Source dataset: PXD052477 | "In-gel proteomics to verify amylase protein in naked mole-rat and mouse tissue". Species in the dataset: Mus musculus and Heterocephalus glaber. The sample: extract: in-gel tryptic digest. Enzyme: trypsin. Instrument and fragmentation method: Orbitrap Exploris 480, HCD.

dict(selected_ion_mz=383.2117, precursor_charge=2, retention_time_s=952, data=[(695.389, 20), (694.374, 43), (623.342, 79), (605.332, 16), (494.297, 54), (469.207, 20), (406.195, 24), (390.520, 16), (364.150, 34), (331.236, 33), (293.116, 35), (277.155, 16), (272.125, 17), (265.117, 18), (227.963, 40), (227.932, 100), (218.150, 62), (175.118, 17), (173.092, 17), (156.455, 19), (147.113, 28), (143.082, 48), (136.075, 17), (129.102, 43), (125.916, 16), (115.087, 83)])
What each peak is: y1 +K (147.113) | y2 +A (218.150) | y3 +I (331.236) | y4 +Y (494.297) | y5 +E (623.342) | y6 +A (694.374) | b2 +AA (143.082) | b3 +E (272.125) | y1-H2O (129.102) | y5-H2O (605.332) | a2 (115.087) | int EY-CO (265.117) | int YI (277.155) | int EY (293.116) | int AEY (364.150) | int EYI (406.195) | immonium Y (136.075)
Best hit: AAEYIAK
ID confidence: confident, 99%
Other candidates: -
Modifications: none
Formula: C35H56N8O11
Precursor error: +2.6 ppm
Share of listed intensity explained: 71%
Backbone bonds with an ion: 6 of 6
Neutral mass: 764.409 Da
Order not shown by the fragments: none